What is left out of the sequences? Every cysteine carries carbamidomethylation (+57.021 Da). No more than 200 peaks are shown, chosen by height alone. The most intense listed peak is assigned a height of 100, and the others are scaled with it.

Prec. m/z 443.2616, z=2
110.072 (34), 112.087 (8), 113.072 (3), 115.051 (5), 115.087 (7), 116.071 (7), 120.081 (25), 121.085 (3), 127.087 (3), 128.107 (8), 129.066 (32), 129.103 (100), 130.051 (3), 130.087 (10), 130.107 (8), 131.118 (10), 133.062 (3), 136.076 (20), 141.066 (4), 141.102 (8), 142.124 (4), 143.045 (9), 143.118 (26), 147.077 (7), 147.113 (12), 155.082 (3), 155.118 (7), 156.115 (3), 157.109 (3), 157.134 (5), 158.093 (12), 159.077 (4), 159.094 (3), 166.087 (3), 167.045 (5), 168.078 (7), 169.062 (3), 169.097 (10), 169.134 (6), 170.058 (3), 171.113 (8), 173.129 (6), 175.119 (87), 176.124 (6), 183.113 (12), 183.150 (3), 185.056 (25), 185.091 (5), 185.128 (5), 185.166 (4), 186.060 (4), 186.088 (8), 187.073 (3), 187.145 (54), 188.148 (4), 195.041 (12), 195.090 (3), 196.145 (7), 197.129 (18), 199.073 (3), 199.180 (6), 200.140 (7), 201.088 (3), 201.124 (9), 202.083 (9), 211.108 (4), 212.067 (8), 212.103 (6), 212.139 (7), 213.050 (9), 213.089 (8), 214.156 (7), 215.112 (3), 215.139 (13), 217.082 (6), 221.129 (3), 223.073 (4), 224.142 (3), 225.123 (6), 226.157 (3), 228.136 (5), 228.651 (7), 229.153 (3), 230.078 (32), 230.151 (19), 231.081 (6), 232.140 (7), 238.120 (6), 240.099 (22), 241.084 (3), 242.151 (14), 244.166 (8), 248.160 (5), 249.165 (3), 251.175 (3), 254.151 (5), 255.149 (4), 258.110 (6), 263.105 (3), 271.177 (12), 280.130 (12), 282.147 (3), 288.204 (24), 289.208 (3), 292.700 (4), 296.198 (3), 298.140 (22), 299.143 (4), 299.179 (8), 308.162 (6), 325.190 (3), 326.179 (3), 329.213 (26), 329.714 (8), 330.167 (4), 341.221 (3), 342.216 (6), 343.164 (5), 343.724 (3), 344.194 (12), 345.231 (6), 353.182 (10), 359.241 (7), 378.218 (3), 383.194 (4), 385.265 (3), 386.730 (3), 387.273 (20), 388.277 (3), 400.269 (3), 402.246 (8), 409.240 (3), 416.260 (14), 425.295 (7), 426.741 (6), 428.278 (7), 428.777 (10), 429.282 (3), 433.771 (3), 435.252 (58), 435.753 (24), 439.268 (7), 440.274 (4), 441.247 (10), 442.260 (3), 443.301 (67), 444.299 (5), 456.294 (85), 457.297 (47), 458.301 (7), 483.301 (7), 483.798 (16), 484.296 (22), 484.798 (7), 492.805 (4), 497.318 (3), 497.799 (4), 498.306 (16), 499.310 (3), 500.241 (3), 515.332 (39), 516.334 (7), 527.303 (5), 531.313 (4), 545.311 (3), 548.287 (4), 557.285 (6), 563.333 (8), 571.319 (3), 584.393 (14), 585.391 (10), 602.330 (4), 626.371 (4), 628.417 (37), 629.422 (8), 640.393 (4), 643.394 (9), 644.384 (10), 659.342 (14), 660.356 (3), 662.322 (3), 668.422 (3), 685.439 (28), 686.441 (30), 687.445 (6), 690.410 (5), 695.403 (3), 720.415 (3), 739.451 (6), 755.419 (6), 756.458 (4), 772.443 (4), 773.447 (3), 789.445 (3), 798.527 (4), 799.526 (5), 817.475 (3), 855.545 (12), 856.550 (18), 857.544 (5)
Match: EQLQVLR [98%]
Molecular formula: C38H68N12O12 | Monoisotopic mass: 884.5080 Da | Matched intensity: 17% | Cleavages seen: 5 of 6 | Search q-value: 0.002 | Protein: Engulfment and cell motility protein 3 (ELMO3, Q96BJ8) | Position in protein: 310-316 | Taxon: Homo sapiens | Measured neutral mass: 884.509 Da
What each peak is:
ion	m/z
y1	175.119
y2	288.204
y3	387.273
y4	515.332
y5	628.417
b2	258.110
y1-H2O	157.109
y1-NH3	158.093
y2-NH3	271.177
y4-H2O	497.318
y4-NH3	498.306
y6-NH3	739.451
b2-H2O	240.099
b2-NH3	241.084
b3-H2O	353.182
imm(R-NH3)	112.087
y1+i	176.124
y2+i	289.208
y3+i	388.277
y4-NH3+i	499.310
y4+i	516.334
y5+i	629.422

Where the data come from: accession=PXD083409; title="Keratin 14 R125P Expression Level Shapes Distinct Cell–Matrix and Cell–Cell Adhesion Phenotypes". Species: Homo sapiens. Sample details: material: integrin adhesion complexes from keratinocytes; time: 72 h culture; extract: DTBP-crosslinked integrin adhesion complex isolation, in-gel trypsin digestion. enzyme=trypsin. Mass spectrometer used: Q Exactive HF.